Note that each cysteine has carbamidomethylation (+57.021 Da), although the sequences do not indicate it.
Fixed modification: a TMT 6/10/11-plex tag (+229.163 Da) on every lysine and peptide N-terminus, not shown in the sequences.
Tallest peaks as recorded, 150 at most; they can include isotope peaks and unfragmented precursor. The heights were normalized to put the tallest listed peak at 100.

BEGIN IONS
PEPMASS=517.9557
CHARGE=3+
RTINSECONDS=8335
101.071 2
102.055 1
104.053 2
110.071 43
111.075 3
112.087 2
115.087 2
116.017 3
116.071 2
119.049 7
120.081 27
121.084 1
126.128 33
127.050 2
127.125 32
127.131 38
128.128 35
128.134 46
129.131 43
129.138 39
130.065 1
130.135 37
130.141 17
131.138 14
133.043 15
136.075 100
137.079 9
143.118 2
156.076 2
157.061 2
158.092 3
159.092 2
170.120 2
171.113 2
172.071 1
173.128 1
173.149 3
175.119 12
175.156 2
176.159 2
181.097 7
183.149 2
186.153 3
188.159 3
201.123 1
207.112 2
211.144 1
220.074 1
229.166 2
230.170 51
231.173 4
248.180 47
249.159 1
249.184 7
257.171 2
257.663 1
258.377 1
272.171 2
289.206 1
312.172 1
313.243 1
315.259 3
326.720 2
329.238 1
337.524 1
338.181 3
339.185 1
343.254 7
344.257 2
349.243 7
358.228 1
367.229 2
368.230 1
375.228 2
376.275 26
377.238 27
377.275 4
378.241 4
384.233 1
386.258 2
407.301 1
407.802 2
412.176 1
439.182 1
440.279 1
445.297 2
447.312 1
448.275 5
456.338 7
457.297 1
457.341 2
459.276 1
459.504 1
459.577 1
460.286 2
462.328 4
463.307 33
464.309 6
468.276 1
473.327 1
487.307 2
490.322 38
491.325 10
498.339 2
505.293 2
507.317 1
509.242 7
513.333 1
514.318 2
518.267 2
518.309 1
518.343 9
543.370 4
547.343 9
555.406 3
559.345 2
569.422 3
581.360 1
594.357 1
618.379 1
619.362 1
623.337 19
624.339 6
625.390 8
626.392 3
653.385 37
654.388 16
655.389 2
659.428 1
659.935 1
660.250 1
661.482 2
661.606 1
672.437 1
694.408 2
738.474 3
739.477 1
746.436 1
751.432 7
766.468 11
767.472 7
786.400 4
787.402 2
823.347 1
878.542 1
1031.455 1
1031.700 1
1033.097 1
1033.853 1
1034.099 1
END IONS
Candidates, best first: {"FLYLYCSK": "90%"}
Monoisotopic mass: 1550.8573 Da; Precursor error: -7.7 ppm; Cleavages seen: 7 of 7; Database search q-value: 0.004; Protein match: Autophagy-related protein 2 homolog B (Atg2b, Q80XK6); Observed mass: 1550.845 Da; Residues whose order the peaks leave open: none
Explained peaks:
120.08 → imm. F
121.08 → imm. F M+1
126.13 → reporter
127.13 → reporter
127.13 → reporter
128.13 → reporter
128.13 → reporter
129.13 → reporter
129.14 → reporter
130.14 → reporter
130.14 → reporter
131.14 → reporter
133.04 → imm. C(cam)
136.08 → imm. Y
137.08 → imm. Y M+1
230.17 → tag ion
231.17 → tag ion M+1
312.17 → y3^2
349.24 → a1
376.28 → y1
377.24 → b1
377.28 → y1 M+1
378.24 → b1 M+1
445.30 → y2-H2O
462.33 → a2
463.31 → y2
464.31 → y2 M+1
490.32 → b2
491.33 → b2 M+1
623.34 → y3
624.34 → y3 M+1
625.39 → a3
626.39 → a3 M+1
653.39 → b3
654.39 → b3 M+1
655.39 → b3 M+2
738.47 → a4
739.48 → a4 M+1
766.47 → b4
767.47 → b4 M+1
786.40 → y4
787.40 → y4 M+1

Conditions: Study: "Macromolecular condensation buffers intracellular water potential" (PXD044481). Taxon: Mus musculus. Sample details: material: primary lung fibroblasts; tmt channels: control, hypoosmotic, hyperosmotic, low temperature, high temperature (duplicates) mixed in one run. Digest: trypsin. The mass spectrometer used was Q Exactive, with HCD as the fragmentation method.